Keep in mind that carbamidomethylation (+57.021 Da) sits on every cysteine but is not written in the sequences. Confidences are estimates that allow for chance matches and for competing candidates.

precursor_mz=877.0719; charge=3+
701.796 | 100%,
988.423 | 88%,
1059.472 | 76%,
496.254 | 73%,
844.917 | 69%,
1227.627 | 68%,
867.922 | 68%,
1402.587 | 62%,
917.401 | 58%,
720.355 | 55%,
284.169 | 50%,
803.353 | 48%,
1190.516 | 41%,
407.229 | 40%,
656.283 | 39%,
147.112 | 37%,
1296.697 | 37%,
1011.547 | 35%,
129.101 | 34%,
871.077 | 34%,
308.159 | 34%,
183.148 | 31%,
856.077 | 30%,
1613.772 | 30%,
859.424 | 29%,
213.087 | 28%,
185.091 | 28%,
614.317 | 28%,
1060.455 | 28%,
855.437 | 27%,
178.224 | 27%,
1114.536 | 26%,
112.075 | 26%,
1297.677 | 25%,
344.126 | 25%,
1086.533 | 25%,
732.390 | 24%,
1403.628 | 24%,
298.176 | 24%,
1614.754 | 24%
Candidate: LPSLNKDGSVSEPDMAANFCPDHK (prob. 0.99)
Modified residues: only the fixed ones
Theoretical neutral mass: 2628.1948 Da
Precursor mass error: -0.4 ppm
Neutral mass: 2628.194 Da
Order not shown by the fragments: L1-S3, L4-V10, S11-E12, P13-D14, P21-D22
Marked peaks: 129.101 [y1-H2O], 147.112 [y1], 183.148 [a2], 185.091 [int PS], 213.087 [int PD], 284.169 [y2], 298.176 [b3], 344.126 [int PDM], 496.254 [y4], 614.317 [b12²⁺], 656.283 [y5], 701.796 [y12²⁺], 720.355 [b14²⁺], 803.353 [y6], 871.077 [p-H2O³⁺], 917.401 [y7], 988.423 [y8], 1011.547 [b10], 1059.472 [y9], 1190.516 [y10], 1227.627 [b12], 1402.587 [y12]

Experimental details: Sample conditions: run type: standard. The fragments were produced by HCD. These are synthetic peptides, not a digest.